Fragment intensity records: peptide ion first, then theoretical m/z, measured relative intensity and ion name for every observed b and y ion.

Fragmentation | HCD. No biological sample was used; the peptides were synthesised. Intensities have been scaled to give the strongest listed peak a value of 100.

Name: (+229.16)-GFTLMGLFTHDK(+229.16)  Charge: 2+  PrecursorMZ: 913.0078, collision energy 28
287.192 7 b(1)
376.276 100 y(1)
434.260 10 b(2)
491.303 26 y(2)
535.308 16 b(3)
628.362 14 y(3)
648.392 20 b(4)
729.409 18 y(4)
779.432 23 b(5)
836.454 13 b(6)
876.478 15 y(5)
949.538 15 b(7)
989.562 6 y(6)
1046.583 25 y(7)
1096.606 11 b(8)
1177.624 10 y(8)
1197.654 10 b(9)
1290.708 7 y(9)
1334.713 6 b(10)
1391.755 6 y(10)
1449.740 26 b(11)

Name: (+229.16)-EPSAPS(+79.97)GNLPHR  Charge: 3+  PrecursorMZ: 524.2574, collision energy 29
175.119 9 y(1)
205.119 8 y(3)^2
261.661 3 y(4)^2
312.178 3 y(2)
347.193 3 y(6)^2
359.213 9 b(1)
409.231 53 y(3)
456.266 1 b(2)
479.219 18 y(8)^2
522.315 8 y(4)
543.298 24 b(3)
614.335 100 b(4)
636.358 6 y(5)
693.379 3 y(6)
1049.450 1 b(8)

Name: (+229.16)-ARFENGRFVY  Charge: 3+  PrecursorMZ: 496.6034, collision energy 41
182.081 80 y(1)
229.158 67 b(2)^2
281.150 17 y(2)
301.207 43 b(1)
302.692 7 b(3)^2
367.213 43 b(4)^2
424.235 40 b(5)^2
452.746 100 b(6)^2
457.308 7 b(2)
530.796 10 b(7)^2
584.319 43 y(4)
594.301 7 y(9)^2
641.341 50 y(5)
733.419 7 b(4)
755.383 73 y(6)
884.426 30 y(7)
904.484 33 b(6)
1031.495 33 y(8)